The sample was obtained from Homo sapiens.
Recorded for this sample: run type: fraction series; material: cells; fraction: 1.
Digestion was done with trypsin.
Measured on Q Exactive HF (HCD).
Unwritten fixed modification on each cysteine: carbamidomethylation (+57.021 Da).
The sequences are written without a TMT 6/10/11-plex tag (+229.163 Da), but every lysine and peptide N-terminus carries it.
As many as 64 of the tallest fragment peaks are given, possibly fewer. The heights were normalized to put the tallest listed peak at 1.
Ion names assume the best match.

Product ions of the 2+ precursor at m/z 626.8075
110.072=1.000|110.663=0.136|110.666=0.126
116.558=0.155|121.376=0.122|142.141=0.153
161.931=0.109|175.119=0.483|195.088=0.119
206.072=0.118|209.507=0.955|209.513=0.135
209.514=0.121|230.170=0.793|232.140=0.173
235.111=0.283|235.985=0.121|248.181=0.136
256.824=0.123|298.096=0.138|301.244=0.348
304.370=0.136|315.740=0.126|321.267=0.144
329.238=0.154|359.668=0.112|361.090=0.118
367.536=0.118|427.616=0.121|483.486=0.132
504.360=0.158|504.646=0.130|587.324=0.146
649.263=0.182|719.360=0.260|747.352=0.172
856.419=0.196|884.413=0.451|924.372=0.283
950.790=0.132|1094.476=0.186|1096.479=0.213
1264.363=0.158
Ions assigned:
y1 175.119
y2 232.140
y7 924.372
b1 329.238
b3 587.324
b4 747.352
b5 884.413
y5-NH3 649.263
a1 301.244
a4 719.360
a5 856.419
imm H 110.072
intact tag 230.170
Potential peptides: {"VEECHHGR": 0.99}
Calculated monoisotopic mass: 1251.5981 Da
Share of listed intensity explained: 48%
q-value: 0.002
Protein: Protein ITPRID2 (ITPRID2, P28290)
Species: Homo sapiens
Residues the ladder does not order: none